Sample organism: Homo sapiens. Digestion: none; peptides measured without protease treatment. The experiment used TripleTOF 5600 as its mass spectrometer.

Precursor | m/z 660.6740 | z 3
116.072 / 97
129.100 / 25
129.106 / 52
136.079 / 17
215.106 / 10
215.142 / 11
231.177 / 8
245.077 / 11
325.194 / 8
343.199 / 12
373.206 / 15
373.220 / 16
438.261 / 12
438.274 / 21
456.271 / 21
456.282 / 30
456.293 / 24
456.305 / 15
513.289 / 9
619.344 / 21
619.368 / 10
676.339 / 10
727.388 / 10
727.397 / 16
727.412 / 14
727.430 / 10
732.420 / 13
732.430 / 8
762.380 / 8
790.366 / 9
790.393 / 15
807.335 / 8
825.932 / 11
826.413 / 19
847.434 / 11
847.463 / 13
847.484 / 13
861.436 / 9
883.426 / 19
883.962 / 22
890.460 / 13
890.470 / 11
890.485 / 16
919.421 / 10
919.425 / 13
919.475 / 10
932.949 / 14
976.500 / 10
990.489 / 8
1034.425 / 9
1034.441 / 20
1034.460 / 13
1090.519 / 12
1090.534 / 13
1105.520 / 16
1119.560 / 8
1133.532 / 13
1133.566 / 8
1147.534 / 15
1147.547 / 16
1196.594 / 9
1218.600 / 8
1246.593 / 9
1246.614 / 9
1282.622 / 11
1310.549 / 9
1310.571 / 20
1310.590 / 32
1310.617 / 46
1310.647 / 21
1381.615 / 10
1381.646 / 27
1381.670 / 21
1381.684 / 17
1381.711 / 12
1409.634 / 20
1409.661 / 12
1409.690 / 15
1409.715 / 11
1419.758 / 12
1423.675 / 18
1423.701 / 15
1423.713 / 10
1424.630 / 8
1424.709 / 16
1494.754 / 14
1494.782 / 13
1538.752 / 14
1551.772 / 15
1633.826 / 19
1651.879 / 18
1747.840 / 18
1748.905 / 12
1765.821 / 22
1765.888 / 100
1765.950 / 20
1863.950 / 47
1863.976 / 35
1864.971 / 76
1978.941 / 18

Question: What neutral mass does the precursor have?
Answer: The calculation (m/z − 1.00728) × 3 returns 1979.000 Da.

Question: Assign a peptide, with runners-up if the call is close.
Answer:
1) DVKIYLDENYERINVP 99%

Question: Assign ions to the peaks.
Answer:
* 116.072 = y1+
* 215.106 = b2+
* 215.142 = y2+
* 343.199 = b3+
* 438.274 = b4-H2O+
* 456.282 = b4+
* 619.344 = b5+
* 727.412 = y6+
* 732.430 = b6+
* 826.413 = b13++
* 847.463 = b7+
* 883.426 = b14++
* 890.470 = y7+
* 976.500 = b8+
* 1090.534 = b9+
* 1133.566 = y9+
* 1538.752 = b12+
* 1633.826 = b13-H2O+
* 1747.840 = b14-H2O+
* 1748.905 = y14-NH3+
* 1765.888 = b14+
* 1864.971 = b15+